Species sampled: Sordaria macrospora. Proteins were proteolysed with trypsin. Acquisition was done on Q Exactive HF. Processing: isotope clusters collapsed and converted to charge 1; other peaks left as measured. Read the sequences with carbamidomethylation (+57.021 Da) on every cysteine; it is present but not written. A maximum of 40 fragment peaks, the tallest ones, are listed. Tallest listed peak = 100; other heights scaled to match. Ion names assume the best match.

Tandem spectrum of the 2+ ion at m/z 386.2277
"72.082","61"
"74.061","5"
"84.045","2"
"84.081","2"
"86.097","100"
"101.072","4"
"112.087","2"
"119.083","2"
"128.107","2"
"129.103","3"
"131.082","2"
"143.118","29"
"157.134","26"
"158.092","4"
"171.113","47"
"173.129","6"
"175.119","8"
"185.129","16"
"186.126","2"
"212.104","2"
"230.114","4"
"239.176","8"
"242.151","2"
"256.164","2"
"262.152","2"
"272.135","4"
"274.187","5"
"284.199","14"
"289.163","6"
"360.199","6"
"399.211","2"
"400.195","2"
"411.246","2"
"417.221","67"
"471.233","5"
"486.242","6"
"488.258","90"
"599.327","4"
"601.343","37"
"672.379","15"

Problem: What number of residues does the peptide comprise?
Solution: Residues: 8.

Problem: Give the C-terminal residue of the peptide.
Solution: R, arginine.

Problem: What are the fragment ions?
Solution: 72.082 (imm(V)), 84.045 (imm(Q-NH3)), 86.097 (imm(L/I)), 101.072 (imm(Q)), 112.087 (imm(R-NH3)), 143.118 (a2), 157.134 (int(AL-CO)), 158.092 (y1-NH3), 171.113 (b2), 175.119 (y1), 185.129 (int(AL)), 242.151 (int(LQ)), 272.135 (y3-NH3), 284.199 (b3), 289.163 (y3), 360.199 (y4), 471.233 (y5-NH3), 488.258 (y5), 601.343 (y6), 672.379 (y7)

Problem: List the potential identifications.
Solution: VALQAGGR (confident, 99%)

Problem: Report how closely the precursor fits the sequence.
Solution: Against the calculated m/z of 386.2272, the error is +1.2 ppm.

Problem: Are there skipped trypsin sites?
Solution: It has none.